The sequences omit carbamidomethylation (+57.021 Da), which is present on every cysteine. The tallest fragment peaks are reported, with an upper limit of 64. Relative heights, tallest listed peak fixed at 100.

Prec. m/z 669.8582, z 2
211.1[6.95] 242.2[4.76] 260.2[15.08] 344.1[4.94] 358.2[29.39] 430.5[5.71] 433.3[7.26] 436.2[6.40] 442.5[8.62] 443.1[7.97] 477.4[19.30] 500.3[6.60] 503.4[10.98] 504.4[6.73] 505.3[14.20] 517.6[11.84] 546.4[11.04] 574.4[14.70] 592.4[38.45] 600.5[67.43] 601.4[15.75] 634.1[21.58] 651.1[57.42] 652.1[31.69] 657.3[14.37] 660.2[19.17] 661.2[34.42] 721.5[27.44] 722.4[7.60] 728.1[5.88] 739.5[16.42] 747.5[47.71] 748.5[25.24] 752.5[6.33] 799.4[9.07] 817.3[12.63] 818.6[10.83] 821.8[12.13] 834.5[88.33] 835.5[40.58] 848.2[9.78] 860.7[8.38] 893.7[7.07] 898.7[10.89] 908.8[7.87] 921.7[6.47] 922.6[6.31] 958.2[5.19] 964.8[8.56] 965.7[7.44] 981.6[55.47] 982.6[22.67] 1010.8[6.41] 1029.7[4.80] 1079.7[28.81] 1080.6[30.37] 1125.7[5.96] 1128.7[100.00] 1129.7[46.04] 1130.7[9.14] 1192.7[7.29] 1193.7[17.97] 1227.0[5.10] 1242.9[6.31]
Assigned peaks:
  211.1 b2
  260.2 y2
  358.2 b3
  477.4 a4
  503.4 y4
  505.3 b4
  574.4 b5-H2O
  592.4 b5
  600.5 y5
  601.4 y5 M+1
  661.2 p-H2O++
  721.5 b6-H2O
  722.4 b6-H2O M+1
  739.5 b6
  747.5 y6
  748.5 y6 M+1
  818.6 b7-H2O
  834.5 y7
  835.5 y7 M+1
  981.6 y8
  982.6 y8 M+1
  1079.7 b9
  1128.7 y9
  1129.7 y9 M+1
  1192.7 b10
First choice: PLFFSFPQDIK
Probability: 0.50
Alternatives: PLFFSFPQDLK, 0.50
Measured neutral mass: 1337.702 Da

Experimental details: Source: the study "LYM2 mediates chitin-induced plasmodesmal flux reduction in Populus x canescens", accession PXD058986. Sample organism: Populus tremula x Populus alba. The sample: strain: INRA 717-1B4; material: leaf; extract: chitin bead affinity pull-down, SDS-PAGE gel slice in-gel tryptic digest. Enzyme: trypsin. Instrument: LTQ Orbitrap Velos. Fragments were measured at unit resolution, so match them within 0.5 m/z.